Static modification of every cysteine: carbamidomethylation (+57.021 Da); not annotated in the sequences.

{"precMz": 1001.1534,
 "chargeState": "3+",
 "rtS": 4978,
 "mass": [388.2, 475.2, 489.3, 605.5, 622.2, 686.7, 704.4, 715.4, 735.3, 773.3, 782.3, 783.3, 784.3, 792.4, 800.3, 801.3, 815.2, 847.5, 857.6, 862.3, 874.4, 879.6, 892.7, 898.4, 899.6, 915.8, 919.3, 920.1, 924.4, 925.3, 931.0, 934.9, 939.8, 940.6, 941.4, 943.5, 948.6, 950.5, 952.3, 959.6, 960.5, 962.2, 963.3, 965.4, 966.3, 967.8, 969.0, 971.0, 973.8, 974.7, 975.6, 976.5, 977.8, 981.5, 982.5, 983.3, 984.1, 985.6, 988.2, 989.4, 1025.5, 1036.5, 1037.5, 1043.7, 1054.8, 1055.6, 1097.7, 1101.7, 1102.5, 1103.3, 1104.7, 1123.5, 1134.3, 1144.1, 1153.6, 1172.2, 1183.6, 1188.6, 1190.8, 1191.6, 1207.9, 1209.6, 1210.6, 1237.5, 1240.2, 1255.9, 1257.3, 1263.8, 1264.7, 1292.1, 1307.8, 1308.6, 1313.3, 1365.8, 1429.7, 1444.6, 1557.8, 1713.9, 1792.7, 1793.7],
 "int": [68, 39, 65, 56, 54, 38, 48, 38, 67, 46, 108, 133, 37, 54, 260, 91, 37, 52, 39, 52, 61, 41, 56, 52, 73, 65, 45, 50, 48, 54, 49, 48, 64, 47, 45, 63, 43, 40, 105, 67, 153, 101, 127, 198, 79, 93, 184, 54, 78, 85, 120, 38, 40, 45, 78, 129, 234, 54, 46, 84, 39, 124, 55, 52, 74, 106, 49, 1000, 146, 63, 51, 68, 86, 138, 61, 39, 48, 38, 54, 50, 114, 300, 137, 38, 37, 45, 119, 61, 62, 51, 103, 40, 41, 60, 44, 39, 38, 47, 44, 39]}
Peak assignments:
388.2	y(4)
489.3	y(5)
735.3	y(7)
782.3	b(8)-H2O
783.3	b(8)-NH3
784.3	b(8)-NH3 isotope
800.3	b(8)
801.3	b(8) isotope
898.4	y(8)
1055.6	a(11)
1101.7	y(20)^2+
1134.3	b(21)^2+
1207.9	b(22)^2+
1209.6	y(11)
1210.6	y(11) isotope
1257.3	b(23)^2+
1307.8	b(24)^2+
1429.7	y(13)
1557.8	y(14)
1792.7	b(17)
1793.7	b(17) isotope
Peptide call: IDATANDVPGEFDVQGYPTLYFVTPSGK (0.90)
PTMs: none
Error: -0.3 ppm
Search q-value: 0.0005

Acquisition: The digest was prepared with trypsin. For these spectra the fragmentation method was CID. Fragment m/z values are accurate only to about 0.5.